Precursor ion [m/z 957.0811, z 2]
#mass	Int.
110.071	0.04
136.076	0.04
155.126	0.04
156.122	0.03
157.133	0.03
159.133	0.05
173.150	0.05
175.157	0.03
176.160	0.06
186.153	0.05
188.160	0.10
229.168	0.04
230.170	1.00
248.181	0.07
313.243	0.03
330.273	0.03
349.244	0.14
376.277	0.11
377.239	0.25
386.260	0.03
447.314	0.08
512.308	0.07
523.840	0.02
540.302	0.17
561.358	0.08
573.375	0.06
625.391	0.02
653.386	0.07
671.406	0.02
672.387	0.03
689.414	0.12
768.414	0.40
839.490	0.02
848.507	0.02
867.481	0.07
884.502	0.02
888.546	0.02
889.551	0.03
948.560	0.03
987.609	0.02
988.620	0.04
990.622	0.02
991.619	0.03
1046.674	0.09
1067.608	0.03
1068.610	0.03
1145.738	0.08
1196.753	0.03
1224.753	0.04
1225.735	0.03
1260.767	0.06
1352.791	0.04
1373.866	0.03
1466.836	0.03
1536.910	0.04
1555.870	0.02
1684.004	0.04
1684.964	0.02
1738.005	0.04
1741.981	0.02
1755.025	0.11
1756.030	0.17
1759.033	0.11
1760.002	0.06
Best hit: (tmt)-FYLDVK(tmt)QNAK(tmt)
Assignment confidence: 99%
Runners-up: none found
Modifications: a TMT 6/10/11-plex tag on the N-terminus, a TMT 6/10/11-plex tag on K6 and a TMT 6/10/11-plex tag on K10
Molecular formula: C81[13C]12H148N17[15N]3O22
Bonds covered: 9 of 9
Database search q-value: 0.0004
Observed mass: 1912.148 Da
Fragment annotation: y1 (376.277), y2 (447.314), y3 (561.358), y4 (689.414), y5 (1046.674), y5(2+) (523.840), y6 (1145.738), y6(2+) (573.375), y7 (1260.767), y9 (1536.910), b1 (377.239), b2 (540.302), b3 (653.386), b4 (768.414), b5 (867.481), b7 (1352.791), b8 (1466.836), y4-18 (671.406), y4-17 (672.387), a1 (349.244), a2 (512.308), a3 (625.391), a5 (839.490), precursor-17(2+) (948.560), Y immonium (136.076), cleaved tag (230.170)

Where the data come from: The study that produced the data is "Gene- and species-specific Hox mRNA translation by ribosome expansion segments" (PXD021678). Taxonomy: Mus musculus. Conditions of this sample: strain: C3H/10T1/2; material: cell lysate; extract: 4xS1m aptamer RNA pulldown, RNase A eluate. The proteins underwent trypsin digestion. Mass spectrometer: LTQ Orbitrap Elite. Fragmentation method: HCD.